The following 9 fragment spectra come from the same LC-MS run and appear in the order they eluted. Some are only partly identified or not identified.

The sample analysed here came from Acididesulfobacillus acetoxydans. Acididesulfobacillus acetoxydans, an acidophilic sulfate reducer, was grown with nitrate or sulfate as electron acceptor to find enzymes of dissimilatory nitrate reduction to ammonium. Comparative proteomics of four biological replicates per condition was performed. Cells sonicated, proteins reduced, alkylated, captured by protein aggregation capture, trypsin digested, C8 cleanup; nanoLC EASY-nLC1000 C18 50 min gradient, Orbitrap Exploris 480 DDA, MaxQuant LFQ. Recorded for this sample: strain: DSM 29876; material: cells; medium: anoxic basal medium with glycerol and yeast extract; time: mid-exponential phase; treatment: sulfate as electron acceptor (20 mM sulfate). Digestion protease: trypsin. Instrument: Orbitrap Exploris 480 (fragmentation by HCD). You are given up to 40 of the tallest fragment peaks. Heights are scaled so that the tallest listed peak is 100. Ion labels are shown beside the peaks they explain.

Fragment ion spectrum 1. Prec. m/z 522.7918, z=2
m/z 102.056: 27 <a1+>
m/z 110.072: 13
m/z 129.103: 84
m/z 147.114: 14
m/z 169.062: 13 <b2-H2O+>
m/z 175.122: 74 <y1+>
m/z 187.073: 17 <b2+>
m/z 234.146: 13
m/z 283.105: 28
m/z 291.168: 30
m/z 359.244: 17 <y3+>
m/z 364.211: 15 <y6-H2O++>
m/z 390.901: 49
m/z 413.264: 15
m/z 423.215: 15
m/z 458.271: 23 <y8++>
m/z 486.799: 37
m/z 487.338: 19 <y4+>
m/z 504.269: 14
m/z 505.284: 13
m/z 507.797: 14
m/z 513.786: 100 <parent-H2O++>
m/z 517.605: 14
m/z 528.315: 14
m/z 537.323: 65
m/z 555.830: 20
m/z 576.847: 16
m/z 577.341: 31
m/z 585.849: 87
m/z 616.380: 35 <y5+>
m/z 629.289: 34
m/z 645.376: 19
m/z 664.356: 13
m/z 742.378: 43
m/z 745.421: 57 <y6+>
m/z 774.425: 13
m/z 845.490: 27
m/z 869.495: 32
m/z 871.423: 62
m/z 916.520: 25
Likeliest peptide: EGIEEKLAR
ID confidence: secure, 99%

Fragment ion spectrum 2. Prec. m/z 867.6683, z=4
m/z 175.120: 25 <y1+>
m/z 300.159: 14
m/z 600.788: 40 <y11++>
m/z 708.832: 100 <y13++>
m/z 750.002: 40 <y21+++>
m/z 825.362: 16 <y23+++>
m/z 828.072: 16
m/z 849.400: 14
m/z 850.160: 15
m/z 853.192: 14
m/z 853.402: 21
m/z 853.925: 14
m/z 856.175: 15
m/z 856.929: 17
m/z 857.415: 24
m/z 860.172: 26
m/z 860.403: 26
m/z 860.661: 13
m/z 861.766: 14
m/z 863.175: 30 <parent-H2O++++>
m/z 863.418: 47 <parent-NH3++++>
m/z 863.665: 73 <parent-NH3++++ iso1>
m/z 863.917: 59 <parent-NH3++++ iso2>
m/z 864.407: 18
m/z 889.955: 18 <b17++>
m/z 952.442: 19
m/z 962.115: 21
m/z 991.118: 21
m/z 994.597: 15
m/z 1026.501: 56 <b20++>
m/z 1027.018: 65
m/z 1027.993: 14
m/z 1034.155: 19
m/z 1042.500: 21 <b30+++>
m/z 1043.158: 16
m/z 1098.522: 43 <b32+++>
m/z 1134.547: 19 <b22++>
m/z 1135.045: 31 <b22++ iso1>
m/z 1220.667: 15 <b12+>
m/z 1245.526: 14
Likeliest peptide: VLRESGPALAPEERSGEASDSEGRNEEASNPAR
ID confidence: uncertain, 60%
Not ruled out: something unlisted - uncertain, 40%

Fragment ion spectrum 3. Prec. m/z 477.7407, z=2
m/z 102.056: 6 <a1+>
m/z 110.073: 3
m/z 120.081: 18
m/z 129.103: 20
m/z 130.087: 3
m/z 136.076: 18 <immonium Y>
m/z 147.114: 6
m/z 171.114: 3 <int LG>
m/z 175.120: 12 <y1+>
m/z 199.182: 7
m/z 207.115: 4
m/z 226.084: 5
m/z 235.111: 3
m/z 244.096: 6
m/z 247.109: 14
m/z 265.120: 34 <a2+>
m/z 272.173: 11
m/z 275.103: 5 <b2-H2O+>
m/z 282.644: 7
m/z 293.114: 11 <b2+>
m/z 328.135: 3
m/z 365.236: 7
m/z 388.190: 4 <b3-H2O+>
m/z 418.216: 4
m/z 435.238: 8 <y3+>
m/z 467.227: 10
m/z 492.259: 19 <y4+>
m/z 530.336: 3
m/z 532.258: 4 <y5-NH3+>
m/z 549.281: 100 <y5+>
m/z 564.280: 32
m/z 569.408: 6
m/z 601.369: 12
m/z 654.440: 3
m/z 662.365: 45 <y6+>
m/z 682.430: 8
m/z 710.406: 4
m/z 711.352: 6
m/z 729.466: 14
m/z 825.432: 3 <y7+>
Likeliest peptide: EYLGGPYR
ID confidence: secure, 99%

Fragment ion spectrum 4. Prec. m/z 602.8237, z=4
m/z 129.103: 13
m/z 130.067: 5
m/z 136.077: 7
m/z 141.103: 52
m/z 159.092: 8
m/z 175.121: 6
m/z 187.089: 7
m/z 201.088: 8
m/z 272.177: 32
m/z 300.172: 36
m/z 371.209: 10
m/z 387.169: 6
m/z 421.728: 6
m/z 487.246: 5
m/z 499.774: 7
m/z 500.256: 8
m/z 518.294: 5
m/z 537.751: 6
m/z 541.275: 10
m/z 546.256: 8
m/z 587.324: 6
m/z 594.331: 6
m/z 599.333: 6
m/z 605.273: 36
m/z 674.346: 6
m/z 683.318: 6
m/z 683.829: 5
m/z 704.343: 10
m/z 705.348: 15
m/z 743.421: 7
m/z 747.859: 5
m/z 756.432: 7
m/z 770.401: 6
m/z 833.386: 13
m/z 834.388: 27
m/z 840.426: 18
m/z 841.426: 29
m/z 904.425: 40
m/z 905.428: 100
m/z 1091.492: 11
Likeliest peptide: not identified
Some peaks fit a peptide that may have been co-isolated: IWAEVPM(+15.99)GER/2 at m/z 602.30, with 175.121 = y1+, 300.172 = b2+, 371.209 = b3+, 605.273 = y5+, 704.343 = y6+, 833.386 = y7+, 904.425 = y8+

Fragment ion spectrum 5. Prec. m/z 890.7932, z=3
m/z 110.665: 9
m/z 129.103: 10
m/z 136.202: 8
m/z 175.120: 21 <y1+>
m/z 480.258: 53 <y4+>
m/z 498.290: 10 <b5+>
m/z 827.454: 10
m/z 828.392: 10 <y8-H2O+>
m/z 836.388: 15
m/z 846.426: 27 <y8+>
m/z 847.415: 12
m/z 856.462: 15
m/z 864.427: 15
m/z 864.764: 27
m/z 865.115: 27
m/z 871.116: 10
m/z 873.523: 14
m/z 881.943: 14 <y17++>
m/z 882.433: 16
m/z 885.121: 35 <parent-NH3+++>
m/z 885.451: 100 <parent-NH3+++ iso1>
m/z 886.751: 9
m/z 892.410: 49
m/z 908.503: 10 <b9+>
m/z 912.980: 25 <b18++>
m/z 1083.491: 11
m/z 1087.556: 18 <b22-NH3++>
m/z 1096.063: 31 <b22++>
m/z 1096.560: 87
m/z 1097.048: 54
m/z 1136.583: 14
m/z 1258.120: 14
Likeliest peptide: RAAAQPLAEANAGSVFRNPPGDYAAR
ID confidence: uncertain, 60%
Not ruled out: something unlisted - uncertain, 40%

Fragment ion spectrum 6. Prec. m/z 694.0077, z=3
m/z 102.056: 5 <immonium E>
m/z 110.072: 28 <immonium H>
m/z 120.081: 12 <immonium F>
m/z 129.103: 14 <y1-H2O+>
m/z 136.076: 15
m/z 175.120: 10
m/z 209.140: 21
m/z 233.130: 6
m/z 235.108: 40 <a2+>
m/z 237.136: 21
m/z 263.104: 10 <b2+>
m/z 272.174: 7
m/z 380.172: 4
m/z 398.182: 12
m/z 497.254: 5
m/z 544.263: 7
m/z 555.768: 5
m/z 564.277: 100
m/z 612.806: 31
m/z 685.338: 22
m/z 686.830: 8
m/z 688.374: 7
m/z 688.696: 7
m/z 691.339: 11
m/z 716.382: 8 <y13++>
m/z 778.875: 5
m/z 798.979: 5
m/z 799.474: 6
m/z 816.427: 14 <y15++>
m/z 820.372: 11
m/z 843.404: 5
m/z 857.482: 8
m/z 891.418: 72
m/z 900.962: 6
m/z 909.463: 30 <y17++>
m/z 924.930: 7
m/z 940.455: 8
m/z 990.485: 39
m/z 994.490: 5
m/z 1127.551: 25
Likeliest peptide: DFGEAEGLHTLANKDFSTK
ID confidence: uncertain, 60%
Not ruled out: something unlisted - uncertain, 40%

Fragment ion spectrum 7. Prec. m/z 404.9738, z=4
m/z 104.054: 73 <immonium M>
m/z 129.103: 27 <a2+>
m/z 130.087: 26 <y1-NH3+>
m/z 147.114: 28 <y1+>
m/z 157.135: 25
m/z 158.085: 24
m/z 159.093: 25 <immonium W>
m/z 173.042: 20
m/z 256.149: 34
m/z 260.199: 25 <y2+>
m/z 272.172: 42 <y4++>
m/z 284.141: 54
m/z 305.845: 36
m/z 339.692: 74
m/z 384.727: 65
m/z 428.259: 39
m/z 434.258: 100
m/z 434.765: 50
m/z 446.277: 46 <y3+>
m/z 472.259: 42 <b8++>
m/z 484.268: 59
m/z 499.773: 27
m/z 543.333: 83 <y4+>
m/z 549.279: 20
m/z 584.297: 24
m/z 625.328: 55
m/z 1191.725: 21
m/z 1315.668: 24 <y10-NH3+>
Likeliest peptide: VGKELREMMPWLK
ID confidence: probable, 90%

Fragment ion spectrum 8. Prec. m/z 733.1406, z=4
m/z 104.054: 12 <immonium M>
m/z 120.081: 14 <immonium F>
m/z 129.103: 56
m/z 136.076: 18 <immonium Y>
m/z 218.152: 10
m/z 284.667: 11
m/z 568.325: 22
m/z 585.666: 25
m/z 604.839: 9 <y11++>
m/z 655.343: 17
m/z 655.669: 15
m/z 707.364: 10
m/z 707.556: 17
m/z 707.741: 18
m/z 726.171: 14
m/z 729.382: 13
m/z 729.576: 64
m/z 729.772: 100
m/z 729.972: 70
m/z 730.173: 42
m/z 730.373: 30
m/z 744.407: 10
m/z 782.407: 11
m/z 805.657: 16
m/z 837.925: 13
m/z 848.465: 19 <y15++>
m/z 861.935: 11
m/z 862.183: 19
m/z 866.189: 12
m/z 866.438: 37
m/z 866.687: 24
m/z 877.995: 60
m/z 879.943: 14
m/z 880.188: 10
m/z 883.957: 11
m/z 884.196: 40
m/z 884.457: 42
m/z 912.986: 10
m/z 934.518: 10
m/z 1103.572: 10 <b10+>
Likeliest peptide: AKVIDFGGWEMPVQYAGVIEEHKAVR
ID confidence: uncertain, 60%
Not ruled out: something unlisted - uncertain, 40%

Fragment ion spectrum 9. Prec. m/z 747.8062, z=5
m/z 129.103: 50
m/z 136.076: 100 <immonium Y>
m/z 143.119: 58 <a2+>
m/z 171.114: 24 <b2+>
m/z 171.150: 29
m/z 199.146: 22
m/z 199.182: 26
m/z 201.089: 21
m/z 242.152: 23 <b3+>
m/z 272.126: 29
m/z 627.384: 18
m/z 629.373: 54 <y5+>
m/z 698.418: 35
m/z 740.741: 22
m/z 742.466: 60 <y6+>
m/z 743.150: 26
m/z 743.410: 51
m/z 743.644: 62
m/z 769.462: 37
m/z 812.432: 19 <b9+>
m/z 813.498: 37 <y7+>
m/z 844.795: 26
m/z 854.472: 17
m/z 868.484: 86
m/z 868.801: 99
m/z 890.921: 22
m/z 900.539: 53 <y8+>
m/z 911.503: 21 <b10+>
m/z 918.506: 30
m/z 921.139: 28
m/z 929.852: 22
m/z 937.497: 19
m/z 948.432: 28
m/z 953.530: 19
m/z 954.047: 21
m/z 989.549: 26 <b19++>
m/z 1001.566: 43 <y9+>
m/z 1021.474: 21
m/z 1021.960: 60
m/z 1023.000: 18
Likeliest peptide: AVAAQGADKVILVENEQLKNYSTGAYTSALNQVIR
ID confidence: probable, 90%